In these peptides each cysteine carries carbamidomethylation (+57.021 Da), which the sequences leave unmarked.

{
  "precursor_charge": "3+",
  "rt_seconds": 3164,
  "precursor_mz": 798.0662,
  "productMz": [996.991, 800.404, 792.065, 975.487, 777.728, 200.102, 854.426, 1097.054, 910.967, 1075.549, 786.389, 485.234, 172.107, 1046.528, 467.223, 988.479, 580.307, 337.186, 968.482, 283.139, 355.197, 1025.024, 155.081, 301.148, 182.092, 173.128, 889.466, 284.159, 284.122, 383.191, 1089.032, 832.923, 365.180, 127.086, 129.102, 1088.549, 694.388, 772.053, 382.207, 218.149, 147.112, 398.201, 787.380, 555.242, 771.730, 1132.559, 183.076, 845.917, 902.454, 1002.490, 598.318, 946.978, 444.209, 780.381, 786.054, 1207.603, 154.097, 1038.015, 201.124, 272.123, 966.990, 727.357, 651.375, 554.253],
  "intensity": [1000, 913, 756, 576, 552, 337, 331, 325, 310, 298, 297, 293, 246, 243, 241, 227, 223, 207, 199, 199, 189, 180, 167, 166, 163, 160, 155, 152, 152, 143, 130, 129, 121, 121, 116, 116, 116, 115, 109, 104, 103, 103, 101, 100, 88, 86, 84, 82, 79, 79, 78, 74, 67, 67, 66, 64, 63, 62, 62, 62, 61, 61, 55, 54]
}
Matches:
1. QATVGDINTERPGMLDFTGK[Carbamyl]AK [tentative, 60%]
2. something unlisted [tentative, 40%]
Observed mass: 2391.177 Da
Peak annotations: [(147.11, "y(1)"), (218.15, "y(2)"), (694.39, "y(6)"), (1207.60, "y(11)"), (854.43, "y(15)^2+"), (910.97, "y(16)^2+"), (968.48, "y(17)^2+"), (996.99, "y(18)^2+"), (1046.53, "y(19)^2+"), (1097.05, "y(20)^2+"), (1132.56, "y(21)^2+"), (200.10, "b(2)"), (301.15, "b(3)"), (129.10, "y(1)-H2O"), (201.12, "y(2)-NH3"), (845.92, "y(15)-NH3^2+"), (902.45, "y(16)-NH3^2+"), (988.48, "y(18)-NH3^2+"), (1038.02, "y(19)-NH3^2+"), (1088.55, "y(20)-NH3^2+"), (182.09, "b(2)-H2O"), (183.08, "b(2)-NH3"), (283.14, "b(3)-H2O"), (284.12, "b(3)-NH3"), (382.21, "b(4)-H2O"), (383.19, "b(4)-NH3"), (554.25, "b(6)-H2O"), (555.24, "b(6)-NH3"), (172.11, "a(2)"), (792.07, "precursor-H2O^3+"), (127.09, "int PG-CO"), (155.08, "int PG"), (272.12, "int VGD"), (444.21, "int DINT")]

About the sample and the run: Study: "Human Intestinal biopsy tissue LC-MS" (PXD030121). Species: Homo sapiens. Sample conditions: material: colon biopsy tissue; clinical group: severe ulcerative colitis; treatment: none (no infliximab history). For digestion, trypsin was used. The instrument in this experiment was Orbitrap Exploris 480; ions were fragmented by HCD.